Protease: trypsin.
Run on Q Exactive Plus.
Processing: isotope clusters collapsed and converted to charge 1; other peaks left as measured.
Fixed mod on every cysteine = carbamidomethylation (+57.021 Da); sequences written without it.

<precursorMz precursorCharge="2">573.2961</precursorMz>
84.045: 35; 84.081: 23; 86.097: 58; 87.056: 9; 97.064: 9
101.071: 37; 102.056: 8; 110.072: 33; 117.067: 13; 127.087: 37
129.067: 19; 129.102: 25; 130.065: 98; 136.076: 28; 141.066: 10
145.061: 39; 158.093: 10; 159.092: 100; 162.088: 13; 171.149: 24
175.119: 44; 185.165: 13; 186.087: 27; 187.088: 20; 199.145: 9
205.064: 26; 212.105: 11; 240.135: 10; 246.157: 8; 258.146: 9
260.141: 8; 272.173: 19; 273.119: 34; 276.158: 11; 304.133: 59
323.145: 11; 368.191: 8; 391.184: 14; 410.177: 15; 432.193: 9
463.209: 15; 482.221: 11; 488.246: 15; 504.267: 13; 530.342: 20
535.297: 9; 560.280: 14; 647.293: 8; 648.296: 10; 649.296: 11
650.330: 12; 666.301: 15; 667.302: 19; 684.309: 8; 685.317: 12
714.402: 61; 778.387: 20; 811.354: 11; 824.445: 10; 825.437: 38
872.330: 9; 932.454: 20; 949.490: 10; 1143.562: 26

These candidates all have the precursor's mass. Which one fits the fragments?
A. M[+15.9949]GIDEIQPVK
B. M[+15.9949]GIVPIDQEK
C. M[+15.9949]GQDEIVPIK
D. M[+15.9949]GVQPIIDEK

The answer is D. How many b and y ions does each candidate match? 1 for A, 2 for B, 1 for C and 7 for D.

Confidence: almost certain
Fragment annotation: 276.158 -> y2; 391.184 -> y3; 504.267 -> y4; 714.402 -> y6; 205.064 -> b2; 304.133 -> b3; 432.193 -> b4; 129.102 -> y1-18; 258.146 -> y2-18; 824.445 -> y7-18; 825.437 -> y7-17; 141.066 -> b2-64; 240.135 -> b3-64; 368.191 -> b4-64; 84.045 -> immonium E-18; 84.081 -> immonium K-17; 86.097 -> immonium L/I; 101.071 -> immonium Q; 102.056 -> immonium E